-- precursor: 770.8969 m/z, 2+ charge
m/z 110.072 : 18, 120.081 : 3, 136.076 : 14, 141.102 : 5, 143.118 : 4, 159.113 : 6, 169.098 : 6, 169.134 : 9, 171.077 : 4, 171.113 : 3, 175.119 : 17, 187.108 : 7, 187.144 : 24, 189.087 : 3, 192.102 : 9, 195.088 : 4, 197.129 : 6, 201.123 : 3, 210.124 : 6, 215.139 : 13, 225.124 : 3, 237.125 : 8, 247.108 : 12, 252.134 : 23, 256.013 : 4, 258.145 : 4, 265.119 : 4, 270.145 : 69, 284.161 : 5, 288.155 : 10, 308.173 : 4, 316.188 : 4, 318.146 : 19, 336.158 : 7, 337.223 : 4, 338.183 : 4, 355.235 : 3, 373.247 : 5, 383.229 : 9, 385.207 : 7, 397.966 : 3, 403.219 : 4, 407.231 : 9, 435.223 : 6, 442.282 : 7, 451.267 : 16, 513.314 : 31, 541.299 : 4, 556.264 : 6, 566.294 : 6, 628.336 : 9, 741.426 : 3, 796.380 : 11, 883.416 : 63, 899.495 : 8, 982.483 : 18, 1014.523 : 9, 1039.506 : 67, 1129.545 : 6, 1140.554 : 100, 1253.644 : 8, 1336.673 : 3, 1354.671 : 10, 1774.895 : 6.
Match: VSTITGVSTEDIYR
Confidence: very high, 99%
Lower-ranked matches: n/a
Mods: none | Calculated monoisotopic mass: 1539.7781 Da | Precursor mass error: +0.8 ppm | Explained intensity: 64% | Bond coverage: 11 of 13 | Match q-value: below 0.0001 | From protein: Probable oxidoreductase YoaE (yoaE, C0SP82) | Organism: Bacillus subtilis | Measured neutral mass: 1539.779 Da | Order not shown by the fragments: V1-S2, T9-E10
Ion assignments: 136.076: Imm-Y, 159.113: a2, 169.098: b2-H2O, 171.077: int ST-H2O, 175.119: y1, 187.108: b2, 187.144: int TI-CO, 189.087: int ST, 197.129: int TI-H2O, 215.139: int TI, 258.145: int TGV, 270.145: b3-H2O, 288.155: b3, 316.188: int TIT, 338.183: y2, 383.229: b4-H2O, 403.219: int STIT, 451.267: y3, 541.299: b6-H2O, 566.294: y4, 796.380: y6, 883.416: y7, 982.483: y8, 1039.506: y9, 1140.554: y10, 1253.644: y11, 1336.673: y12-H2O

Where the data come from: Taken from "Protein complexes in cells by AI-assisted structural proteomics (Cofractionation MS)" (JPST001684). The sample analysed here came from Bacillus subtilis subsp. subtilis str. 168. Experimental condition: strain: 168. For digestion, trypsin was used. Acquisition instrument: Q Exactive.